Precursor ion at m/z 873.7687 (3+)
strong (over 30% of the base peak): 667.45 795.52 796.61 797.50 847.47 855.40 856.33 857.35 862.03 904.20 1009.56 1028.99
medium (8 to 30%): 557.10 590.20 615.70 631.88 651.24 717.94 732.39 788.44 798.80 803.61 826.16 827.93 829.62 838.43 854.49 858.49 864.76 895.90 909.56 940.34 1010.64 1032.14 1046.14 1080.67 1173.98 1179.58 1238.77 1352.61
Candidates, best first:
1. NLNNM(+15.99)YQSVVTASTATLFM(+15.99)GGIVR (60%)
2. something else (40%)
Measured neutral mass: 2618.284 Da
Peak labels: y7 = 795.52, y9 = 1009.56, y10 = 1080.67, b10 = 1179.58, b16^2+ = 856.33, b22^2+ = 1173.98, y17-H2O^2+ = 854.49, b12-H2O^2+ = 667.45, b16-H2O^2+ = 847.47, b17-H2O^2+ = 904.20, y7 13C = 796.61, y9 13C = 1010.64

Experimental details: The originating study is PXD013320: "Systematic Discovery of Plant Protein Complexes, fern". The sample analysed here came from Ceratopteris richardii. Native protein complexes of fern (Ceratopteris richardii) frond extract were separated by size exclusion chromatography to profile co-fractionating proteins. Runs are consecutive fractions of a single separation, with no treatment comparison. Recorded for this sample: run type: fraction series; material: frond extract; extract: native extract, size exclusion chromatography. Digested with trypsin. The spectra were recorded on Orbitrap Fusion. Low-resolution MS/MS; allow 0.5 m/z on fragment masses.